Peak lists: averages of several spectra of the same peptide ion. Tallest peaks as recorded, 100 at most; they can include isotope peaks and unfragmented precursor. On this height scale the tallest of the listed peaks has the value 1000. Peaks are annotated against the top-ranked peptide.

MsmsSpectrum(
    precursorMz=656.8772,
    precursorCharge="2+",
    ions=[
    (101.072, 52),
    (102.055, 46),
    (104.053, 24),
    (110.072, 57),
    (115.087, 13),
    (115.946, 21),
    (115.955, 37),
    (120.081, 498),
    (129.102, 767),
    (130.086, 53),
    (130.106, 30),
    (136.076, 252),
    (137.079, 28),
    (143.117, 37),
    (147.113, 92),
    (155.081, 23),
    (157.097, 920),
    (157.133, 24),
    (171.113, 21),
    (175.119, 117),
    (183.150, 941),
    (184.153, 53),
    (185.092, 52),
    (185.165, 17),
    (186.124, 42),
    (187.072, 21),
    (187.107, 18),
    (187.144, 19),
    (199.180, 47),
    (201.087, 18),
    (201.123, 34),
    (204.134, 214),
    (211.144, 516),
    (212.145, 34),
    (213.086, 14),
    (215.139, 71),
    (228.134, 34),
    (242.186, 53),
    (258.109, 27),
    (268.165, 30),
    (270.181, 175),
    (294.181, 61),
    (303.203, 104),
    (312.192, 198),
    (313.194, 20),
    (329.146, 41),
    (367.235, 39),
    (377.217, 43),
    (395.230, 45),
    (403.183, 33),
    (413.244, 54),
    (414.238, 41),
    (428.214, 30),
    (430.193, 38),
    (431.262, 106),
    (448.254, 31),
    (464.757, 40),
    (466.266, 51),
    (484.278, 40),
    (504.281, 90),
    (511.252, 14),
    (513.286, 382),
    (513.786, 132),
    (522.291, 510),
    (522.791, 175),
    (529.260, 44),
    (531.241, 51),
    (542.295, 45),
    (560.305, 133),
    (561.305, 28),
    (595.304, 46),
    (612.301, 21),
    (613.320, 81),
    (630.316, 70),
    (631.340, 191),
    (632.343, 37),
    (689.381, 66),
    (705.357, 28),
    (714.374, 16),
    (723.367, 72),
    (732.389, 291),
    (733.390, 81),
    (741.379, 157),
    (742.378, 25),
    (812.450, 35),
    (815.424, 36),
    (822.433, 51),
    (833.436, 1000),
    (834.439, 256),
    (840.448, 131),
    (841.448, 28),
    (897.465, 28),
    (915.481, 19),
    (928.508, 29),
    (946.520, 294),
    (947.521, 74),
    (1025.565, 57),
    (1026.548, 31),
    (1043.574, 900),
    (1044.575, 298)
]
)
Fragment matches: y1 at 147.11, y2 at 204.13, y3 at 303.20, y4 at 431.26, y5 at 560.31, y6 at 631.34, y7 at 732.39, y8 at 833.44, y9 at 946.52, y10 at 1043.57, y10^2+ at 522.29, b1 at 157.10, b2 at 270.18, b3 at 367.24, y1-17 at 130.09, y2-18 at 186.12, y2-17 at 187.11, y4-18 at 413.24, y4-17 at 414.24, y5-18 at 542.30, y7-18 at 714.37, y8-18 at 815.42, y9-18 at 928.51, y9-18^2+ at 464.76, y10-18 at 1025.57, y10-17 at 1026.55, y10-18^2+ at 513.29, a1 at 129.10, a2 at 242.19, int(IP-28) at 183.15, int(LT-28) at 187.14, int(AE) at 201.09, int(IP) at 211.14, int(LT) at 215.14, int(QV) at 228.13, int(EQ) at 258.11, int(PLT-18) at 294.18, int(PLT) at 312.19, int(AEQ) at 329.15, int(TTAE) at 403.18, int(AEQV) at 428.21, int(TAEQ) at 430.19, int(PLTTA) at 484.28, int(PLTTAE) at 613.32, imm. Q at 101.07, imm. E at 102.06, a1 isotope at 130.11, int(IP-28) isotope at 184.15, int(IP) isotope at 212.15, int(PLT) isotope at 313.19, y10-18^2+ isotope at 513.79, y10^2+ isotope at 522.79, y5 isotope at 561.31, y6 isotope at 632.34, y7 isotope at 733.39, y8 isotope at 834.44, y9 isotope at 947.52, y10 isotope at 1044.58
Proposed sequence: [Carbamyl]-LIPLTTAEQVGK
Confidence: firm
Calculated mass: 1311.7398 Da
Intensity explained: 80%
Protein: Glucosamine-6-phosphate deaminase (nagB, P0A759)

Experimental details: Organism of origin: Escherichia coli. Frag. method: HCD.